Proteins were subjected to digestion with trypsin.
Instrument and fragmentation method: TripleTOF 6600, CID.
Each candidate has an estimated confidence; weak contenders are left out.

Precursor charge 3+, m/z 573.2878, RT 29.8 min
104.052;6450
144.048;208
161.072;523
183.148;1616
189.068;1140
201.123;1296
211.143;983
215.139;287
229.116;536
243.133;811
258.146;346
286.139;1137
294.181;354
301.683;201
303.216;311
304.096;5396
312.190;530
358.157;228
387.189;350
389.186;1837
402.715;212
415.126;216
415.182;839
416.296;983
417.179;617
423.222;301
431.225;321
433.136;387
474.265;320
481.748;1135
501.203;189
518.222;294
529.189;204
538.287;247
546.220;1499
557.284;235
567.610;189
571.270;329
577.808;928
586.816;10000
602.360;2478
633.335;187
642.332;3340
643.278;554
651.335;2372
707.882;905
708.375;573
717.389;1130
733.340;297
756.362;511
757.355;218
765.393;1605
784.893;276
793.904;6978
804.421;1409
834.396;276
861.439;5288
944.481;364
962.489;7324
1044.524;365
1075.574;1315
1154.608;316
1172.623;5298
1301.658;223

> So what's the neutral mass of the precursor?
1716.842 Da = 3 × (m/z − 1.00728).

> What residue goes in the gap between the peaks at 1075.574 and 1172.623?
Observed 97.049, residue mass 97.053, matched to proline (P).

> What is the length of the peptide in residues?
16 residues long.

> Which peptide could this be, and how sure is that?
MGDIEPLTGSDGEIRK, 99%

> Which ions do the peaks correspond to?
303.216 is y2 +RK; 416.296 is y3 +I; 602.360 is y5 +GE; 301.683 is y5++; 717.389 is y6 +D; 804.421 is y7 +S; 402.715 is y7++; 861.439 is y8 +G; 431.225 is y8++; 962.489 is y9 +T; 481.748 is y9++; 1075.574 is y10 +L; 538.287 is y10++; 1172.623 is y11 +P; 586.816 is y11++; 1301.658 is y12 +E; 651.335 is y12++; 707.882 is y13++ +I; 765.393 is y14++ +D; 793.904 is y15++ +G; 189.068 is b2 +MG; 304.096 is b3 +D; 417.179 is b4 +I; 546.220 is b5 +E; 643.278 is b6 +P; 756.362 is b7 +L; 944.481 is y9-H2O; 1154.608 is y11-H2O; 577.808 is y11-H2O++; 642.332 is y12-H2O++; 784.893 is y15-H2O++; 161.072 is a2; 389.186 is a4; 567.610 is p-NH3+++; 183.148 is PL-CO internal; 201.123 is DI-CO internal; 211.143 is PL internal; 215.139 is LT internal; 229.116 is DI internal; 243.133 is IE internal; 286.139 is GDI internal; 294.181 is PLT-H2O internal; 312.190 is PLT internal; 415.182 is GDIE internal; 571.270 is PLTGSD internal; 104.052 is imm M

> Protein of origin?
Peroxidase (LOC115719602, A0A803PWX8), residues 306 to 321 (not unique: other genes encoding it, 3).